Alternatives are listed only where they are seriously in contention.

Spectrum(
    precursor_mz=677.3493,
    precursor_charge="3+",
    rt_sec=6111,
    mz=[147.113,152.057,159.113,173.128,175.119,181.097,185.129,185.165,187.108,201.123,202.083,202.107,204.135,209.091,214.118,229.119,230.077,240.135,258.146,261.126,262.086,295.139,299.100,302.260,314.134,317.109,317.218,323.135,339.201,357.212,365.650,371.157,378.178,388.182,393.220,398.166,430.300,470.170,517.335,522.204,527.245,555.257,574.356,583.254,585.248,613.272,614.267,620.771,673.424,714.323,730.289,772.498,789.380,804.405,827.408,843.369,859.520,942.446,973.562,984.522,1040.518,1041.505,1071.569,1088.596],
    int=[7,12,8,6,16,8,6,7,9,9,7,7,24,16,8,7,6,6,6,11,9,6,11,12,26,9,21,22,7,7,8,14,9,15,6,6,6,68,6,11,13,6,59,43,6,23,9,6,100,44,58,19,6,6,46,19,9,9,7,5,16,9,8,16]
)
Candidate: [Gln->pyro-Glu]-QPGGM[Oxidation]LM[Oxidation]LVDNSVVGSIIGK
Certainty: 99%
Other possibilities: n/a
Modified residues: cyclisation to pyroglutamate on the N-terminus, oxidation on M5 and oxidation on M7
Chemical formula: C87H148N22O29S2
Mass error: +1.8 ppm
Bond coverage: 17 of 19
Protein: K Homology domain-containing protein (Esi_0037_0044, D8LLL1)
Protein's organism: Ectocarpus siliculosus
Neutral mass: 2029.026 Da
Fragment ions: 147.113: y1; 159.113: y3++; 173.128: int. SI-CO; 181.097: a2; 187.108: y2-NH3; 201.123: int. SI; 202.083: int. NS; 204.135: y2; 209.091: b2; 230.077: int. DN; 240.135: int. GSI-H2O; 258.146: int. GSI; 261.126: int. M[Oxidation]L; 262.086: int. GGM[Oxidation]; 295.139: a4; 299.100: int. DNS-H2O; 317.109: int. DNS; 317.218: y3; 323.135: b4; 357.212: int. VGSI; 430.300: y4; 470.170: b5; 517.335: y5; 555.257: a6; 574.356: y6; 583.254: b6; 673.424: y7; 730.289: b7; 772.498: y8; 843.369: b8; 859.520: y9; 942.446: b9; 973.562: y10; 1071.569: y11-NH3; 1088.596: y11

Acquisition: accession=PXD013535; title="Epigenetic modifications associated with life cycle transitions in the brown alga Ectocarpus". Sample origin: Ectocarpus siliculosus. Conditions of this sample: strain: Ec32; material: histones from isolated nuclei; extract: acid-extracted histones, SDS-PAGE gel band, protease digest. The proteins were cleaved with trypsin. Fragmentation by HCD; spectra measured on Q Exactive HF-X.